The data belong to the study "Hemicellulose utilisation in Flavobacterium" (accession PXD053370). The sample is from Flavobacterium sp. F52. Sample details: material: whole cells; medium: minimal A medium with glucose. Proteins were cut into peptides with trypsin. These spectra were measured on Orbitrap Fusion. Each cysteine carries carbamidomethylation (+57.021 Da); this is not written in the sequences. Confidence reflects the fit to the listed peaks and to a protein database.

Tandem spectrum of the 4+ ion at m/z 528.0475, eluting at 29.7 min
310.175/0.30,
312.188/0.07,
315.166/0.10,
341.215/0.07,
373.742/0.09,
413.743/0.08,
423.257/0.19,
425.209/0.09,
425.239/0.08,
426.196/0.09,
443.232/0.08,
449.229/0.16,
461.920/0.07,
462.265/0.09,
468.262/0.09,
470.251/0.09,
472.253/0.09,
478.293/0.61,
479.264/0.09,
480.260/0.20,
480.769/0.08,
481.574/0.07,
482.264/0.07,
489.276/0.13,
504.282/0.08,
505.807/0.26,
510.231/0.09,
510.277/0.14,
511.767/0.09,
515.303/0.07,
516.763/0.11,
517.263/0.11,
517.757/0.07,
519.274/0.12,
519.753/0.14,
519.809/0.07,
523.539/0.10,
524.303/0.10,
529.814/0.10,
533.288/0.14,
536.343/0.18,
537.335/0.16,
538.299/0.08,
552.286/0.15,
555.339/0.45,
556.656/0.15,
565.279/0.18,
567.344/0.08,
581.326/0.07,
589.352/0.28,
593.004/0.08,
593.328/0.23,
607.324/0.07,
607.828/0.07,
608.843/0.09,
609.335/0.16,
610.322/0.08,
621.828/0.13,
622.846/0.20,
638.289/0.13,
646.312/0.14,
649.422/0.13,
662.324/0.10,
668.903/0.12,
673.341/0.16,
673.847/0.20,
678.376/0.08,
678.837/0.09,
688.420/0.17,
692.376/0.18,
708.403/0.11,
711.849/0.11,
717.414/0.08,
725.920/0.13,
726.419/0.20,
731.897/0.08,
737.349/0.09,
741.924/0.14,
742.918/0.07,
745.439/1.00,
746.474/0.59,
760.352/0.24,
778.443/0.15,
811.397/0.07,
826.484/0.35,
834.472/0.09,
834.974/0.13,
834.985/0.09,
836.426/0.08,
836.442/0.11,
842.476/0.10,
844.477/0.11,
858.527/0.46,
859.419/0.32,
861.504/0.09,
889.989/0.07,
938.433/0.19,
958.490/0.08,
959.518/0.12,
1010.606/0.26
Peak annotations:
y2 +YK	310.175
y3 +I	423.257
y4 +L	536.343
y5 +L	649.422
y6 +P	746.474
y6²⁺	373.742
y7 +D	861.504
y11²⁺	692.376
y11³⁺	461.920
y12²⁺ +V	741.924
b3 +QSV	315.166
b4 +Q	443.232
b7 +LAV	726.419
y7-NH3	844.477
b4-H2O	425.209
b4-NH3	426.196
b5-H2O	538.299
b6-H2O	609.335
b6-NH3	610.322
b7-H2O	708.403
b10-NH3²⁺	552.286
b12-H2O²⁺	673.341
b12-NH3²⁺	673.847
prec-H2O⁴⁺	523.539
int. VQL	341.215
Rank 1: QSVQLAVHEQKDPLLIYK
Estimated probability: 0.99
Lower-ranked matches: -
Molecular formula: C96H157N25O28
Calculated monoisotopic mass: 2108.1630 Da
Mass error: -1.0 ppm
Cleavages seen: 10 of 17
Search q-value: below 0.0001
Observed mass: 2108.161 Da
Residues the ladder does not order: Q1-V3, L5-A6, H8-K11, Y17-K18
Probable second peptide in the scan: TPIGVVETLK [z=2] - b3 312.188, b6 567.344, y5 589.352, y6 688.420, y7 745.439, y8 858.527